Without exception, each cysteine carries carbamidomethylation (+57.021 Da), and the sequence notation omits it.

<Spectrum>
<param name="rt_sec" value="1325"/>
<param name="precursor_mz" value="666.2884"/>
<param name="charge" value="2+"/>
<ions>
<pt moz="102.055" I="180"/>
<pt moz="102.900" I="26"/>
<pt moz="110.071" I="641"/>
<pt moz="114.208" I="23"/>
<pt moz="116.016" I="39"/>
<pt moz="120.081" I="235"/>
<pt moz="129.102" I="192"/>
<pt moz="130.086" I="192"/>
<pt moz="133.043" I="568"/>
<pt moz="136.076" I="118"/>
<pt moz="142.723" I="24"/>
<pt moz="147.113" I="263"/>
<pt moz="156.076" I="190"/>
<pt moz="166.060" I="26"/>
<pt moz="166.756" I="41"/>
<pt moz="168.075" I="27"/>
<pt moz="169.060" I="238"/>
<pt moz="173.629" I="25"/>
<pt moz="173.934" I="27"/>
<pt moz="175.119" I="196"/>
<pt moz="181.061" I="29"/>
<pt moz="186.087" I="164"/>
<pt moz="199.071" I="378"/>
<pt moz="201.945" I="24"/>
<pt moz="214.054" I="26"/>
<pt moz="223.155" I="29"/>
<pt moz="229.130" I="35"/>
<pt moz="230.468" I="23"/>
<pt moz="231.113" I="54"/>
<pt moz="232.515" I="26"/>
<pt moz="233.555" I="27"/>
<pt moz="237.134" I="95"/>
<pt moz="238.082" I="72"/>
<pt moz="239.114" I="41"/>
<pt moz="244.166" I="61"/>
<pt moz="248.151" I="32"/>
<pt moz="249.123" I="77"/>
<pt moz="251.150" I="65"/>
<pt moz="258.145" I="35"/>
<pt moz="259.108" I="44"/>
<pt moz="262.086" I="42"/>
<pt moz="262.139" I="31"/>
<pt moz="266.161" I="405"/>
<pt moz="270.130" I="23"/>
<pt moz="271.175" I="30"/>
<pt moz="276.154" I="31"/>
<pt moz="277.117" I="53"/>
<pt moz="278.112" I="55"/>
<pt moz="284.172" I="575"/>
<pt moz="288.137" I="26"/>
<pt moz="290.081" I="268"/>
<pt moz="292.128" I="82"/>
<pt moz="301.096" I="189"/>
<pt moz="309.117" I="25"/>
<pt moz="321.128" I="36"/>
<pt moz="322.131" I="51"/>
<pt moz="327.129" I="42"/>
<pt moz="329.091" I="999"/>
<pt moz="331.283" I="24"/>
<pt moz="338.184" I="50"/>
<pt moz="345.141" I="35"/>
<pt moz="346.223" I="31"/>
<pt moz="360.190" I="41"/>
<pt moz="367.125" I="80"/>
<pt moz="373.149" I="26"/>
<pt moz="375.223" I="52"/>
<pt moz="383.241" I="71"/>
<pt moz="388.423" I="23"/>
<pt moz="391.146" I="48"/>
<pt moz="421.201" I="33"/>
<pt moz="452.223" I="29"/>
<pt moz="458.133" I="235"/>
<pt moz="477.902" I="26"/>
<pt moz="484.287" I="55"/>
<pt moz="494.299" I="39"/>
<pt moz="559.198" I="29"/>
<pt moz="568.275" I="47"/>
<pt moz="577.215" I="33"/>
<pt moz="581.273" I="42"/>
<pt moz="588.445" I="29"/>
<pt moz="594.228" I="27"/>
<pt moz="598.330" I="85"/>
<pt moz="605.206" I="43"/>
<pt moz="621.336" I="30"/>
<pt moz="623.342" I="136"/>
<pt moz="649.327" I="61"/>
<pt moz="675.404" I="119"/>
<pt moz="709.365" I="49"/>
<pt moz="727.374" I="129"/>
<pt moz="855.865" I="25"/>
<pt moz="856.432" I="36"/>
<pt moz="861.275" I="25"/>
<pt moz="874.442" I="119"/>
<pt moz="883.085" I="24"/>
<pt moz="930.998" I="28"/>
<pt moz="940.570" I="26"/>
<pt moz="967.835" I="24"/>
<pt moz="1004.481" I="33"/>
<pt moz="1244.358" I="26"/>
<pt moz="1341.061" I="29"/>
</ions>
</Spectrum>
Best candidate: (pyro)-QGCEFENTVHK (0.99)
Calculated monoisotopic mass: 1330.5612 Da | Error: +0.8 ppm | Share of listed intensity explained: 64% | Cleavages seen: 9 of 10 | Protein: C-X-C chemokine receptor type 4 (CXCR4, P61073) | Taxon: Homo sapiens
Ion assignments:
147.11 y1
284.17 y2
383.24 y3
484.29 y4
598.33 y5
727.37 y6
874.44 y7
169.06 b2
329.09 b3
458.13 b4
605.21 b5
129.10 y1-H2O
130.09 y1-NH3
266.16 y2-H2O
709.37 y6-H2O
856.43 y7-H2O
301.10 a3
237.13 internal VH
249.12 internal EF-CO
259.11 internal EF-H2O
262.09 internal CE-CO
277.12 internal EF
290.08 internal CE
327.13 internal ENT-H2O
338.18 internal TVH
345.14 internal ENT
452.22 internal NTVH
102.06 E immonium
110.07 H immonium
120.08 F immonium
133.04 C(cam) immonium

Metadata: The sample comes from Homo sapiens. The sample: clinical group: histologically normal; time: adult; material: platelets; extract: basic reversed-phase peptide fractionation; method: basic reversed-phase fractionation, LTQ Orbitrap Velos; fraction: 10. The protease here was trypsin. Note that fragmentation was by HCD.